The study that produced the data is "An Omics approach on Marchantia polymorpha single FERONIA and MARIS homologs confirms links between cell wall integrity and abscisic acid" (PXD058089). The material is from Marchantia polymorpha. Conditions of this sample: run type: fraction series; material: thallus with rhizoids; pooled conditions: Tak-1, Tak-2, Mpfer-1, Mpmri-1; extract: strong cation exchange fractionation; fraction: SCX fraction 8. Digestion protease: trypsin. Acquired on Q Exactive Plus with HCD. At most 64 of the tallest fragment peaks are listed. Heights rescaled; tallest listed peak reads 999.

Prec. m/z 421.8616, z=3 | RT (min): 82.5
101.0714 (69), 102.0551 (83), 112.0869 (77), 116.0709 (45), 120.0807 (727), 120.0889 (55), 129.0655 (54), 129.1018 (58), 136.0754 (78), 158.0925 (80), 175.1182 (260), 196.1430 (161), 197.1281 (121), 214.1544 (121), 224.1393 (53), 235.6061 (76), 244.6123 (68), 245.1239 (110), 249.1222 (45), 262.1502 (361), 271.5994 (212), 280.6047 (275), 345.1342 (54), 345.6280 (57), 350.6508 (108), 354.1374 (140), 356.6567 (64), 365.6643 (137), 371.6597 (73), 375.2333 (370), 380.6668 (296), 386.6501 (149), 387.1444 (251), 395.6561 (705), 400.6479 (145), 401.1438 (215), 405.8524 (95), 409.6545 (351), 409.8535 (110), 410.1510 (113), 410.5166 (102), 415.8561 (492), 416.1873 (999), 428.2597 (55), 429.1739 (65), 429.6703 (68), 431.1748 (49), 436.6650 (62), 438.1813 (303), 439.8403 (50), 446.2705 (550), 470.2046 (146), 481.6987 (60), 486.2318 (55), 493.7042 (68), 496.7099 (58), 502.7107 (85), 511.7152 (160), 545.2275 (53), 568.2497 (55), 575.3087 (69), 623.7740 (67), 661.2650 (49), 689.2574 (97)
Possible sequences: {"QIFDFEAISR plus a calcium ion in place of two protons (+37.947 Da), site not determined": "90%"}
Measured neutral mass: 1262.563 Da
Assignments: 416.1873 precursor-NH3+++ | 120.0807 immonium F | 446.2705 y4 | 415.8561 precursor-H2O+++ | 375.2333 y3 | 262.1502 y2 | 438.1813 y7++ | 175.1182 y1 | 511.7152 y8++ | 214.1544 a2 | 245.1239 y2-NH3 | 689.2574 b5 | 502.7107 y8-H2O++ | 102.0551 immonium E | 158.0925 y1-NH3 | 112.0869 immonium R-NH3 | 575.3087 y5 | 101.0714 a1 | 429.6703 y7-NH3++ | 429.1739 y7-H2O++ | 428.2597 y4-H2O | 224.1393 b2-H2O | 661.2650 a5